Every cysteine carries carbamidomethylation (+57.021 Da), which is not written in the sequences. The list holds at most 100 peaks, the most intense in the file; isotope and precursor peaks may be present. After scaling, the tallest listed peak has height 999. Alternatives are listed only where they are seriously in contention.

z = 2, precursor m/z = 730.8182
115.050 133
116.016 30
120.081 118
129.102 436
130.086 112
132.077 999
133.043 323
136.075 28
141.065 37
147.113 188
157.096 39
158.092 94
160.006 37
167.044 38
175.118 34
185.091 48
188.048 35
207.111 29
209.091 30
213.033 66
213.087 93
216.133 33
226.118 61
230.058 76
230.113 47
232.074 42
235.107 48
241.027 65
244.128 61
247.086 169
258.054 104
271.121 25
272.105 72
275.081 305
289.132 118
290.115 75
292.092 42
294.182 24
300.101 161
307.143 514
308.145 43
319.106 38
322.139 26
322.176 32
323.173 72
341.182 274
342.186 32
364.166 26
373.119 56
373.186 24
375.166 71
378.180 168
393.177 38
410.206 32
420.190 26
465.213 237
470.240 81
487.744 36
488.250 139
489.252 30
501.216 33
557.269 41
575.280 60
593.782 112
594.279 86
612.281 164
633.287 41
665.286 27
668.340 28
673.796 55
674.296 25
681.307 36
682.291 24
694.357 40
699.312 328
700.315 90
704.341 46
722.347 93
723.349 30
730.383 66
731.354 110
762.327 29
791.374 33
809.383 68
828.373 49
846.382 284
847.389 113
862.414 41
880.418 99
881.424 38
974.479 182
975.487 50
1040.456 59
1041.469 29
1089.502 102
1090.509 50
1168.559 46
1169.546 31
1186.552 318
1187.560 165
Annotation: 307.143 is y2 | 129.102 is y1-H2O | 699.312 is y6 | 133.043 is immonium C(cam) | 1186.552 is y10 | 275.081 is b2 | 846.382 is y7 | 341.182 is PDK internal | 465.213 is y4 | 147.113 is y1 | 974.479 is y8 | 247.086 is a2 | 378.180 is y3 | 1187.560 is y10 iso1 | 612.281 is y5 | 488.250 is PDKF internal | 120.081 is immonium F | 289.132 is y2-H2O | 847.389 is y7 iso1 | 593.782 is y10++ | 130.086 is y1-NH3 | 258.054 is b2-NH3 | 1089.502 is y9 | 213.087 is PD internal | 722.347 is PDKFSF internal | 700.315 is y6 iso1 | 594.279 is y10++ iso1 | 290.115 is y2-NH3 | 244.128 is DK internal | 575.280 is PDKFS internal | 373.119 is CPD internal | 673.796 is y11++ | 1090.509 is y9 iso1 | 975.487 is y8 iso1 | 828.373 is y7-H2O | 185.091 is PD-CO internal | 235.107 is FS internal | 308.145 is y2 iso1 | 232.074 is AC internal | 393.177 is SFSA internal | 319.106 is SAC internal | 681.307 is y6-H2O | 487.744 is y8++ | 216.133 is DK-CO internal | 501.216 is CPDK internal | 342.186 is PDK internal iso1 | 489.252 is PDKF internal iso1 | 723.349 is PDKFSF internal iso1 | 762.327 is b6 | 207.111 is FS-CO internal | 665.286 is y11-NH3++ | 322.139 is SFS internal | 674.296 is y11++ iso1 | 682.291 is y6-NH3
Putative IDs: {"NCPDKFSFSACK": 0.99}
Precursor error: -0.4 ppm
Explained intensity: 66%
Bonds covered: 11 of 11
Measured neutral mass: 1459.622 Da
Residues the ladder does not order: none

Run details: Experimental condition: run type: standard. Fragmentation technique: HCD. Origin: chemical peptide synthesis.